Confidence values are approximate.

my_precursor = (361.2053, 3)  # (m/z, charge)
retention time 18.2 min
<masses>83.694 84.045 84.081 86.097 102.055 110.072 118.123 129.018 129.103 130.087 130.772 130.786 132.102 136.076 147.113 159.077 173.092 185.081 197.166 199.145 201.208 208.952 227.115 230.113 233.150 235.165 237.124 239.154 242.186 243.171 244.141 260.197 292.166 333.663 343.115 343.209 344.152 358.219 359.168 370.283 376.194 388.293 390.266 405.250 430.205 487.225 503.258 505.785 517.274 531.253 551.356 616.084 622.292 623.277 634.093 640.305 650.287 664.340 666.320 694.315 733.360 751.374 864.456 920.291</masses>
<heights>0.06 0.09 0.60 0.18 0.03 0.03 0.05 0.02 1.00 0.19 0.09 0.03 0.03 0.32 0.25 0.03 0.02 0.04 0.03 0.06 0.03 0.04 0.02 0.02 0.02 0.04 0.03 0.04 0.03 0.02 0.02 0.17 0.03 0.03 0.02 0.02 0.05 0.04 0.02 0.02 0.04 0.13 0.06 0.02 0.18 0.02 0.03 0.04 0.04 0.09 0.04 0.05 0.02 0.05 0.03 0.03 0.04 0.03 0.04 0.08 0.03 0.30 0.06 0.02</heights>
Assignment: ASRDTYKLK (prob. 0.99)
Calculated monoisotopic mass: 1080.5928 Da
Observed mass: 1080.594 Da
Labelled peaks:
ion	m/z
imm. K-NH3	84.081
imm. L/I	86.097
y1-H2O	129.103
y1-NH3	130.087
imm. Y	136.076
y1	147.113
b2	159.077
y2-H2O	242.186
y2-NH3	243.171
y2	260.197
SRD internal	359.168
y3-H2O	370.283
y3	388.293
YKL internal	405.250
b4	430.205
a5	503.258
y8++	505.785
b5	531.253
y4	551.356
a6	666.320
b6	694.315

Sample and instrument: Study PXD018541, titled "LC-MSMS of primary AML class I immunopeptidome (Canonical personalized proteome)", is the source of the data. Sample origin: Homo sapiens. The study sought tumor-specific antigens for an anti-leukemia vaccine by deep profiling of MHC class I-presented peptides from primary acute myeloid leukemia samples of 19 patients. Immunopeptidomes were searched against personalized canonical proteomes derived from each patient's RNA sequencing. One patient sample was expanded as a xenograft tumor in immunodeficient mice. Experimental condition: material: leukemic blasts; clinical group: acute myeloid leukemia; extract: MHC class I peptides. Protease treatment was omitted before the peptides were measured. Instrument used: Q Exactive HF.